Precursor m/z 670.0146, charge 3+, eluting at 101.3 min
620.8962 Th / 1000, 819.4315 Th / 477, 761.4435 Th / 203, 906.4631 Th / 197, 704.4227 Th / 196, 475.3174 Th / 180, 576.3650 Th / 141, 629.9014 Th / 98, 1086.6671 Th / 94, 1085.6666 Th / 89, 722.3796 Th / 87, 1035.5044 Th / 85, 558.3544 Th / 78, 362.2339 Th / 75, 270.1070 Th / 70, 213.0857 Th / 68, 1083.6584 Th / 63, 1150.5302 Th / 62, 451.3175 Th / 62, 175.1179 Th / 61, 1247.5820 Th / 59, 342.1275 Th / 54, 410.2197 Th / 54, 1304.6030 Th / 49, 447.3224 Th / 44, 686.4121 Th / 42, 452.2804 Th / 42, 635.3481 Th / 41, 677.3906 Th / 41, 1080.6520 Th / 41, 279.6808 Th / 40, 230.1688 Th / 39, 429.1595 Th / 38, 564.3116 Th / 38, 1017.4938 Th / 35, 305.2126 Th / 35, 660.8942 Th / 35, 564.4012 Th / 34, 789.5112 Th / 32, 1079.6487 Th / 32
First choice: [TMTpro]-GITQGPDESPSAFLER (99%)
Formula: C81[13C]7H139N21[15N]2O30
Error: -0.7 ppm
Intensity explained: 59%
Backbone bonds with an ion: 13 of 15
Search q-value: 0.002
Measured neutral mass: 2007.022 Da
Assigned peaks: 175.1179 -> y1, 213.0857 -> int PD, 270.1070 -> int GPD, 305.2126 -> tag ion, 342.1275 -> int PDE, 362.2339 -> b1, 410.2197 -> y7++, 429.1595 -> int PDES, 447.3224 -> a2, 475.3174 -> b2, 558.3544 -> b3-H2O, 564.3116 -> y4, 576.3650 -> b3, 635.3481 -> y5, 686.4121 -> b4-H2O, 704.4227 -> b4, 722.3796 -> y6, 761.4435 -> b5, 819.4315 -> y7, 906.4631 -> y8, 1017.4938 -> y9-H2O, 1035.5044 -> y9, 1150.5302 -> y10, 1247.5820 -> y11, 1304.6030 -> y12

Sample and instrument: The sample: fraction: 1. Protease for the digest: trypsin. Fragmentation by HCD.